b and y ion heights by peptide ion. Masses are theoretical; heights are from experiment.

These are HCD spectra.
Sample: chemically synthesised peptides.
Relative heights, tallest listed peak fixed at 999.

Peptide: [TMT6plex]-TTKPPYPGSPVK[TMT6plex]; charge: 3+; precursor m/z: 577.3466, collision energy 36
286.702, Intensität 310 <y3++>;
329.210, Intensität 30 <b4++>;
330.218, Intensität 40 <y4++>;
376.276, Intensität 480 <y1>;
377.737, Intensität 100 <b5++>;
407.255, Intensität 200 <y6++>;
459.268, Intensität 230 <b6++>;
475.344, Intensität 210 <y2>;
507.795, Intensität 30 <b7++>;
536.305, Intensität 20 <b8++>;
560.361, Intensität 619 <b3>;
572.397, Intensität 849 <y3>;
579.821, Intensität 90 <b9++>;
585.840, Intensität 250 <y9++>;
657.413, Intensität 90 <b4>;
659.429, Intensität 220 <y4>;
716.450, Intensität 410 <y5>;
813.503, Intensität 999 <y6>;
917.529, Intensität 290 <b6>;
976.567, Intensität 60 <y7>;
1073.619, Intensität 30 <y8>;
1158.636, Intensität 30 <b9>

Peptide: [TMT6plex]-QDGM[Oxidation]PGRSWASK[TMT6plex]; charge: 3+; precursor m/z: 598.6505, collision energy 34
358.229, Intensität 285 <b1>;
376.276, Intensität 143 <y1>;
463.308, Intensität 428 <y2>;
473.256, Intensität 999 <b2>;
494.248, Intensität 285 <b7++>;
534.345, Intensität 428 <y3>;
559.319, Intensität 571 <y8++>;
661.348, Intensität 714 <y10++>;
677.313, Intensität 285 <b4>;
718.861, Intensität 143 <y11++>;
720.424, Intensität 143 <y4>;
807.456, Intensität 285 <y5>

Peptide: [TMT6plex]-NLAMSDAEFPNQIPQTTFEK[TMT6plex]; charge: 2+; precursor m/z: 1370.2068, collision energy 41
344.213, Intensität 999 <b1>;
376.276, Intensität 490 <y1>;
457.297, Intensität 659 <b2>;
505.318, Intensität 240 <y2>;
528.334, Intensität 839 <b3>;
652.387, Intensität 140 <y3>;
659.375, Intensität 380 <b4>;
746.407, Intensität 110 <b5>;
753.434, Intensität 170 <y4>;
854.482, Intensität 140 <y5>;
861.434, Intensität 859 <b6>;
932.471, Intensität 330 <b7>;
982.541, Intensität 50 <y6>;
1061.513, Intensität 440 <b8>;
1079.593, Intensität 470 <y7>;
1208.582, Intensität 130 <b9>

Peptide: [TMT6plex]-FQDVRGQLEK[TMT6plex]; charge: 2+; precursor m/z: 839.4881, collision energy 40
376.276, Intensität 549 <y1>;
377.239, Intensität 270 <b1>;
480.295, Intensität 70 <y6++>;
505.297, Intensität 320 <b2>;
529.830, Intensität 839 <y7++>;
618.402, Intensität 160 <y3>;
620.324, Intensität 999 <b3>;
651.372, Intensität 40 <y9++>;
719.393, Intensität 160 <b4>;
746.461, Intensität 50 <y4>;
803.482, Intensität 430 <y5>;
875.494, Intensität 160 <b5>;
932.515, Intensität 70 <b6>;
1058.652, Intensität 480 <y7>;
1060.574, Intensität 50 <b7>;
1173.658, Intensität 90 <b8>;
1301.737, Intensität 40 <y9>;
1302.700, Intensität 200 <b9>

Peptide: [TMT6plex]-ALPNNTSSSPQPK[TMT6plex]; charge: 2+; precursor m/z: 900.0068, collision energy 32
301.207, Intensität 512 <b1>;
376.276, Intensität 51 <y1>;
414.291, Intensität 948 <b2>;
473.328, Intensität 999 <y2>;
625.387, Intensität 51 <b4>;
693.365, Intensität 128 <y11++>;
698.440, Intensität 487 <y4>;
739.430, Intensität 77 <b5>;
749.907, Intensität 102 <y12++>;
785.472, Intensität 128 <y5>;
840.478, Intensität 77 <b6>;
872.504, Intensität 102 <y6>;
927.510, Intensität 51 <b7>;
959.536, Intensität 128 <y7>;
1014.542, Intensität 77 <b8>;
1060.584, Intensität 77 <y8>;
1101.574, Intensität 179 <b9>;
1174.627, Intensität 51 <y9>;
1288.669, Intensität 26 <y10>;
1326.685, Intensität 230 <b11>;
1385.722, Intensität 512 <y11>;
1498.806, Intensität 51 <y12>

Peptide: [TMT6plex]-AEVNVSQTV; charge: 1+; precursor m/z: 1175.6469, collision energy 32
219.134, Intensität 10 <y2>;
301.207, Intensität 150 <b1>;
430.250, Intensität 569 <b2>;
529.318, Intensität 420 <b3>;
643.361, Intensität 999 <b4>;
742.430, Intensität 579 <b5>;
829.462, Intensität 300 <b6>;
957.520, Intensität 280 <b7>;
1058.568, Intensität 140 <b8>

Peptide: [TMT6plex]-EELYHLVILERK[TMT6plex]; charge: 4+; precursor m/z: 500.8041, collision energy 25
266.692, Intensität 60 <y2++>;
359.213, Intensität 20 <b1>;
376.276, Intensität 60 <y1>;
387.755, Intensität 20 <y4++>;
412.938, Intensität 450 <y8+++>;
444.297, Intensität 180 <y5++>;
451.234, Intensität 589 <b5++>;
467.292, Intensität 70 <y9+++>;
488.255, Intensität 140 <b2>;
493.832, Intensität 759 <y6++>;
504.987, Intensität 80 <y10+++>;
507.777, Intensität 210 <b6++>;
548.001, Intensität 20 <y11+++>;
550.374, Intensität 999 <y7++>;
557.311, Intensität 70 <b7++>;
601.339, Intensität 300 <b3>;
613.853, Intensität 60 <b8++>;
618.903, Intensität 350 <y8++>;
670.395, Intensität 20 <b9++>;
700.435, Intensität 40 <y9++>;
734.916, Intensität 20 <b10++>;
764.403, Intensität 549 <b4>;
901.462, Intensität 20 <b5>

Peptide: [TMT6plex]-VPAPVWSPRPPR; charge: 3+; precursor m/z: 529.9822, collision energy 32
175.119, Intensität 60 <y1>;
311.693, Intensität 60 <y5++>;
329.239, Intensität 480 <b1>;
355.209, Intensität 20 <y6++>;
369.224, Intensität 120 <y3>;
448.248, Intensität 40 <y7++>;
497.328, Intensität 460 <b3>;
546.309, Intensität 170 <y9++>;
581.828, Intensität 50 <y10++>;
594.381, Intensität 20 <b4>;
610.361, Intensität 60 <b9++>;
622.378, Intensität 80 <y5>;
630.354, Intensität 999 <y11++>;
693.450, Intensität 300 <b5>;
707.414, Intensität 20 <b11++>;
709.410, Intensität 70 <y6>;
895.490, Intensität 50 <y7>;
966.561, Intensität 20 <b7>;
1091.611, Intensität 40 <y9>

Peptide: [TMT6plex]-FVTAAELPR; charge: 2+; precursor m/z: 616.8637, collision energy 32
175.119, Intensität 200 <y1>;
272.172, Intensität 220 <y2>;
377.239, Intensität 420 <b1>;
385.256, Intensität 589 <y3>;
476.307, Intensität 260 <b2>;
514.298, Intensität 30 <y4>;
577.355, Intensität 130 <b3>;
585.336, Intensität 70 <y5>;
648.392, Intensität 200 <b4>;
656.373, Intensität 100 <y6>;
719.429, Intensität 290 <b5>;
757.420, Intensität 320 <y7>;
848.472, Intensität 999 <b6>;
856.489, Intensität 380 <y8>;
961.556, Intensität 380 <b7>

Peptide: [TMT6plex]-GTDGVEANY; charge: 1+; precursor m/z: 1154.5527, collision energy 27
287.192, Intensität 40 <b1>;
388.239, Intensität 70 <b2>;
503.266, Intensität 999 <b3>;
560.288, Intensität 130 <b4>;
659.356, Intensität 420 <b5>;
788.399, Intensität 699 <b6>;
859.436, Intensität 490 <b7>;
868.368, Intensität 10 <y8>;
973.479, Intensität 509 <b8>

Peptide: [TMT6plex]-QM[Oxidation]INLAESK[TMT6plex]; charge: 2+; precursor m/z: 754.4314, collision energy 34
358.229, Intensität 999 <b1>;
376.276, Intensität 500 <y1>;
463.308, Intensität 999 <y2>;
505.264, Intensität 250 <b2>;
592.350, Intensität 500 <y3>;
663.387, Intensität 749 <y4>;
776.472, Intensität 500 <y5>;
890.514, Intensität 749 <y6>;
1003.599, Intensität 500 <y7>

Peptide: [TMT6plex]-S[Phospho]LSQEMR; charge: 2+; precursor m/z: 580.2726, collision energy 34
175.119, Intensität 569 <y1>;
306.159, Intensität 999 <y2>;
397.169, Intensität 160 <b1>;
435.202, Intensität 80 <y3>;
563.261, Intensität 100 <y4>;
597.285, Intensität 30 <b3>;
650.293, Intensität 130 <y5>;
725.343, Intensität 60 <b4>;
763.377, Intensität 140 <y6>;
854.386, Intensität 160 <b5>;
985.426, Intensität 40 <b6>

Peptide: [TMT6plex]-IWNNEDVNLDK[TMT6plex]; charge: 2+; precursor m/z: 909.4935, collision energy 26
343.254, Intensität 559 <b1>;
376.276, Intensität 999 <y1>;
491.303, Intensität 150 <y2>;
529.334, Intensität 180 <b2>;
604.387, Intensität 90 <y3>;
643.377, Intensität 120 <b3>;
718.430, Intensität 180 <y4>;
738.370, Intensität 30 <y10++>;
757.419, Intensität 70 <b4>;
817.498, Intensität 390 <y5>;
886.462, Intensität 120 <b5>;
932.525, Intensität 130 <y6>;
1001.489, Intensität 380 <b6>;
1061.568, Intensität 70 <y7>;
1100.557, Intensität 120 <b7>;
1175.611, Intensität 80 <y8>;
1214.600, Intensität 70 <b8>;
1289.653, Intensität 130 <y9>;
1327.684, Intensität 70 <b9>;
1442.711, Intensität 390 <b10>;
1475.733, Intensität 290 <y10>

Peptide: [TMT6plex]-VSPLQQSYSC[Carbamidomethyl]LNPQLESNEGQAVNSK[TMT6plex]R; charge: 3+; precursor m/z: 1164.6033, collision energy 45
175.119, Intensität 240 <y1>;
329.239, Intensität 659 <b1>;
416.271, Intensität 999 <b2>;
513.323, Intensität 70 <b3>;
532.377, Intensität 80 <y2>;
544.822, Intensität 40 <y8++>;
619.409, Intensität 90 <y3>;
626.407, Intensität 879 <b4>;
733.452, Intensität 90 <y4>;
754.466, Intensität 719 <b5>;
832.520, Intensität 50 <y5>;
882.525, Intensität 330 <b6>;
903.557, Intensität 110 <y6>;
943.500, Intensität 30 <y15++>;
969.557, Intensität 270 <b7>;
1031.616, Intensität 40 <y7>;
1088.637, Intensität 220 <y8>;
1132.620, Intensität 90 <b8>;
1217.680, Intensität 60 <y9>;
1219.652, Intensität 90 <b9>;
1331.723, Intensität 50 <y10>;
1379.683, Intensität 30 <b10>;
1418.755, Intensität 80 <y11>;
1547.797, Intensität 50 <y12>;
1606.810, Intensität 20 <b12>;
1660.882, Intensität 30 <y13>;
1885.993, Intensität 20 <y15>